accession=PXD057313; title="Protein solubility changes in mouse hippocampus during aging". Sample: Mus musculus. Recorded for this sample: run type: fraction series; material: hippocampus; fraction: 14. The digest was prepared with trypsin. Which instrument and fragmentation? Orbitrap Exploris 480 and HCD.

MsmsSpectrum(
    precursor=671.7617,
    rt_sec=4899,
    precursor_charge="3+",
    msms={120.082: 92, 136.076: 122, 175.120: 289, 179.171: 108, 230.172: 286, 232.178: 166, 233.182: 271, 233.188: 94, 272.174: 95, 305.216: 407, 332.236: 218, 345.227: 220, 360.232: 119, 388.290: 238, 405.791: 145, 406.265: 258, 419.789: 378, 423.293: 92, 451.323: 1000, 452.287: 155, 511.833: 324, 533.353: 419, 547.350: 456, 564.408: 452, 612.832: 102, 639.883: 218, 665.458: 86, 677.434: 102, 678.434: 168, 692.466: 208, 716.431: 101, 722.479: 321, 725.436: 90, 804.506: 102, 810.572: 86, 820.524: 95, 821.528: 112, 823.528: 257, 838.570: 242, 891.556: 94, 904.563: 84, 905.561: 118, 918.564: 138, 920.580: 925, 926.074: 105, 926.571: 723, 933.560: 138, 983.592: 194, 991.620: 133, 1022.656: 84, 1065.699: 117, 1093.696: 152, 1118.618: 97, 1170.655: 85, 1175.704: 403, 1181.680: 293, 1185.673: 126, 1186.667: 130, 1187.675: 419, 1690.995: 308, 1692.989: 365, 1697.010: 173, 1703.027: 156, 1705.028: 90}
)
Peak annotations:
451.323 y1 +K[+304.2071]
564.408 y2 +L
665.458 y3 +T
722.479 y4 +G
823.528 y5 +T
920.580 y6 +P
991.620 y7 +A
1175.704 y9 +PS
804.506 y10^2 +K[+304.2071]
406.265 b1 +[+304.2071]-T
838.570 b2 +K[+304.2071]
419.789 b2^2
1022.656 b4 +PS
511.833 b4^2
1093.696 b5 +A
547.350 b5^2
725.436 b9^2
716.431 b9-H2O^2
810.572 a2
1065.699 a5
305.216 tag ion
Likeliest peptide: [+304.2071]-TK[+304.2071]PSAPTGTLK[+304.2071], 99%
Chemical formula: C72[13C]21H160N16[15N]6O25 | Calculated mass: 2012.2452 Da | Precursor mass error: +9.0 ppm | Share of listed intensity explained: 44% | Neutral mass: 2012.263 Da